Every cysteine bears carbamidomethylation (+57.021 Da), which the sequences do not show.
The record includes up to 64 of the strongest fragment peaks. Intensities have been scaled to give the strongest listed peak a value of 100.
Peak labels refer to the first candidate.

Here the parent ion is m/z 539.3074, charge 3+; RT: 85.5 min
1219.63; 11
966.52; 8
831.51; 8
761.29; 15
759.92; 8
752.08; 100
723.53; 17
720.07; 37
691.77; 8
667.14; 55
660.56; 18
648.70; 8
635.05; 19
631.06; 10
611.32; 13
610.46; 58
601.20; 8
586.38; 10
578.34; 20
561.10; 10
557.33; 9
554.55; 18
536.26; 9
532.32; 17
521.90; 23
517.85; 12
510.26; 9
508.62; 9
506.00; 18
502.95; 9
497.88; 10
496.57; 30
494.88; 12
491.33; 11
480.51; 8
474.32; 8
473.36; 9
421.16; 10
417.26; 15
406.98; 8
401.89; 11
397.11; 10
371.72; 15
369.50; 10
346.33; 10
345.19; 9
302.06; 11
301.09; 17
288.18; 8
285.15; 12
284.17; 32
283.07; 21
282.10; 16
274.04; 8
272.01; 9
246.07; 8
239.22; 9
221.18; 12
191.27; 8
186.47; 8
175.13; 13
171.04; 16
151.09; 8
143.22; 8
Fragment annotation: 175.13 y1+; 417.26 y3+; 532.32 y4+; 496.57 y8++; 1219.63 y10+; 610.46 y10++; 667.14 y11++; 723.53 y12++; 752.08 y13++; 171.04 b2+; 284.17 b3+; 510.26 b5+
Shortlist:
* IGLLLDM[+15.9949]ALKDLER - 99%
PTMs: oxidation on M7
Formula: C71H126N18O22S
Precursor mass error: -0.7 ppm
Bond coverage: 9 of 13
Stretches of unproven order: M7-K10, L12-E13

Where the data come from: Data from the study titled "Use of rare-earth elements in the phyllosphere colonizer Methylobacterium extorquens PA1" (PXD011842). The biological material was derived from Methylorubrum extorquens PA1. Conditions of this sample: strain: PA1; material: bacterial cells. The digestion used trypsin. MS instrument: Orbitrap Fusion | fragmentation: HCD. Fragment masses are of low resolution, good to about 0.5 m/z.